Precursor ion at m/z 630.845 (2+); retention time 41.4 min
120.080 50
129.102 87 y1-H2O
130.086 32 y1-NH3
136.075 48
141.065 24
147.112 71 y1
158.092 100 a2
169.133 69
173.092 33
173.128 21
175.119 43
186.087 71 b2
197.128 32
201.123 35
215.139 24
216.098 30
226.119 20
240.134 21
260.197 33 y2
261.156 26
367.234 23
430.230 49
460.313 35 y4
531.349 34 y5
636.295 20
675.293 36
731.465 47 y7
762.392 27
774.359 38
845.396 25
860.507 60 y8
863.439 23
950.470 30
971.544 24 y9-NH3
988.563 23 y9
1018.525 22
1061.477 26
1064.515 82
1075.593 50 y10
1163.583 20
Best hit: NASQETVATVLK
Conf.: 99%
Could also be: none
Monoisotopic mass: 1259.6721 Da
Cleavages seen: 8 of 11
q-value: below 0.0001
Protein: InaD-like protein (PATJ, A0A6J2E306)
Protein's organism: Zalophus californianus

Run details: Sample source (organism): Zalophus californianus. Sample details: material: cerebrospinal fluid; setting: stranded animals in rehabilitation, collected post-mortem. Protease: trypsin. Note that the instrument was Orbitrap Fusion Lumos.